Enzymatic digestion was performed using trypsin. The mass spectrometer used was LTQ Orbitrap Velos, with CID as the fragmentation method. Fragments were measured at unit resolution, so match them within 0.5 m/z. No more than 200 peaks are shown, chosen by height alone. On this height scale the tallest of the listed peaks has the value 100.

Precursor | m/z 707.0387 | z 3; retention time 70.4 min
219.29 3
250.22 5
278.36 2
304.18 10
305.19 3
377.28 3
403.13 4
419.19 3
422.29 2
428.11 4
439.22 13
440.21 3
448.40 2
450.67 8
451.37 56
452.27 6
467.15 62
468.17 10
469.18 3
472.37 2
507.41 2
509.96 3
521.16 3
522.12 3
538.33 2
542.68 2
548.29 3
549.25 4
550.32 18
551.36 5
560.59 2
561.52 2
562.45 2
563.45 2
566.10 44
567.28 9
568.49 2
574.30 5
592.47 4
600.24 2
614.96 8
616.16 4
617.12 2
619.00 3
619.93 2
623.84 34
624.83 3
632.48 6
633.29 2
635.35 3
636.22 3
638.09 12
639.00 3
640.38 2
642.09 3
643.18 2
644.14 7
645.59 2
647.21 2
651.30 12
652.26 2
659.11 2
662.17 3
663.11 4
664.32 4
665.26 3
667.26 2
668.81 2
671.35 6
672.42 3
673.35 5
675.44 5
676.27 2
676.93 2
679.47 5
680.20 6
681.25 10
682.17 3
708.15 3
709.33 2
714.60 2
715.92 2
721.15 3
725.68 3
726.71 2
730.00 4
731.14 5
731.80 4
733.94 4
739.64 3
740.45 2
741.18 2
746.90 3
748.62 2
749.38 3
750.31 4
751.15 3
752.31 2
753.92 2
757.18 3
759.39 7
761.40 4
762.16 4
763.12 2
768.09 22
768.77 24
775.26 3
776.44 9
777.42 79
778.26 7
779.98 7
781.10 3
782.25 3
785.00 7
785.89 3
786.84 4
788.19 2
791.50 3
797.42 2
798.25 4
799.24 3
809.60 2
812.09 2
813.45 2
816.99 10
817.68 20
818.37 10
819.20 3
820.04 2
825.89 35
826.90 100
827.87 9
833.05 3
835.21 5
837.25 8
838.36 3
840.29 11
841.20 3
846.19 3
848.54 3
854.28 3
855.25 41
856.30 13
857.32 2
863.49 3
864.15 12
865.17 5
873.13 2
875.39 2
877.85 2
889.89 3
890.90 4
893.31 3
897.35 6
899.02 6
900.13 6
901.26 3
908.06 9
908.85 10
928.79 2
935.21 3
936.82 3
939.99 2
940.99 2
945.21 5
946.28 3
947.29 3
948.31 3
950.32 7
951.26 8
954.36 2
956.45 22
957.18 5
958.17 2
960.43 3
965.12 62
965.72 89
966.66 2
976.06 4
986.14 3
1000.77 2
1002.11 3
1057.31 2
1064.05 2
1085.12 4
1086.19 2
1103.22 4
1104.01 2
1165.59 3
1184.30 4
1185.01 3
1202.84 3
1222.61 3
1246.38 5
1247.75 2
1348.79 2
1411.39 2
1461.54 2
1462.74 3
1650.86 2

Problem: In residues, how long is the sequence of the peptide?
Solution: Residue count: 16.

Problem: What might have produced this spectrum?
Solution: [Acetyl]-M[Oxidation]NYVGQLAETVFGTVK[iTRAQ8plex]
How sure: 99%
Also possible: none

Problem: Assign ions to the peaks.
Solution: 304.18: b2; 439.22: a3; 451.37: y1; 452.27: y1 13C; 467.15: b3; 550.32: y2; 551.36: y2 13C; 566.10: b4; 567.28: b4 13C; 623.84: b11-H2O²⁺; 651.30: y3; 652.26: y3 13C; 768.77: y12-NH3²⁺ or y12-H2O²⁺; 776.44: b14-H2O²⁺; 777.42: y12²⁺; 818.37: y13-NH3²⁺ or y13-H2O²⁺; 825.89: b15-H2O²⁺; 826.90: y13²⁺; 837.25: y5-H2O; 855.25: y5; 856.30: y5 13C; 864.15: b7; 865.17: b7 13C; 908.85: y14²⁺; 956.45: y15-H2O²⁺; 965.72: y15²⁺